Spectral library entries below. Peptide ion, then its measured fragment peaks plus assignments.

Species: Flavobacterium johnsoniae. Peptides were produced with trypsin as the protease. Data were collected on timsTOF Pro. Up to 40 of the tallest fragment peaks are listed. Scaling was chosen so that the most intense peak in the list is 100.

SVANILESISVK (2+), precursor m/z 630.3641
254.151(3)
258.142(3)
299.172(5) int. ANI
313.147(2)
333.211(2) y3
344.197(2)
372.185(10) b4
374.195(4)
386.203(3)
412.258(4) int. ANIL
425.235(6)
440.247(10)
443.254(2) int. ILES
457.281(3) a5
468.247(9) b5-NH3
468.265(4)
485.272(19) b5
533.330(19) y5
537.816(4)
581.324(3)
599.358(2)
628.333(3)
644.362(10) y6-H2O
662.373(36) y6
724.385(4)
727.400(3) b7
757.446(3) y7-H2O
775.455(100) y7
785.441(7)
820.457(3)
888.543(23) y8
889.521(3)
909.503(6) b9-H2O
984.563(3)
1002.583(26) y9
1056.593(4) y10-NH3
1073.623(31) y10
1074.588(4)
1084.606(3)
1242.695(9)
Assignment confidence: 0.99

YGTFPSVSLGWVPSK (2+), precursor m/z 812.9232
221.088(2)
234.144(3) y2
276.126(2)
276.135(3)
304.128(14) b3-H2O
322.137(20) b3
331.195(26) y3
332.193(5)
423.203(16)
424.182(4)
430.265(12) y4
441.213(19) a4
451.197(18) b4-H2O
469.208(10) b4
543.291(3)
566.261(3) b5
616.346(6) y5
652.354(13) y12²⁺
673.366(12) y6
727.376(5)
734.348(5) b7-H2O
752.364(5) b7
786.450(6) y7
808.433(4)
826.447(12)
873.483(14) y8
952.478(3) b9
972.548(4) y9
1059.583(10) y10
1156.636(100) y11
1195.575(4) b11
1276.642(4) b12-H2O
1294.655(3) b12
1295.651(5)
1303.701(5) y12
1304.709(19)
1387.746(3)
1606.830(12)
1623.752(2)
1624.837(37) parent
Assignment confidence: 0.99